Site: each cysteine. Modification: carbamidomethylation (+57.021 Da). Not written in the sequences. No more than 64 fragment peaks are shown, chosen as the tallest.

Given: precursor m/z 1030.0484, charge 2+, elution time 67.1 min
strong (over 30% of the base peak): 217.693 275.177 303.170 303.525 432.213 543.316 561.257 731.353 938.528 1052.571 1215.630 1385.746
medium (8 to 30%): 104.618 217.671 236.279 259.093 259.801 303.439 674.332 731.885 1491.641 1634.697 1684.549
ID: (+42.01)-FIEEIGIYNPVAQPAEVK 90%
Formula: C96H147N21O29
Error: +7.2 ppm
Share of listed intensity explained: 66%
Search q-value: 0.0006
From protein: Small ribosomal subunit protein bS16 (rpsP, A0ABT6THE4)
Position in protein: 33-50
Stretches of unproven order: F1-I2, P10-Q13, P14-K18
Annotated peaks:
259.093,int. EE
275.177,a2
303.170,b2
432.213,b3
543.316,y5
561.257,b4
674.332,b5
731.353,b6
938.528,y9
1052.571,y10
1215.630,y11
1385.746,y13

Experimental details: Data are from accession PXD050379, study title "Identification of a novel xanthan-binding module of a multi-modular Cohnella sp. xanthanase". Source species: Cohnella sp. Conditions of this sample: strain: 56 VKM B-36720; genome: JAZDQE000000000; material: culture supernatant (secretome); extract: in-gel tryptic digest. Digestion enzyme: trypsin. MS instrument: Q Exactive HF | fragmentation: HCD.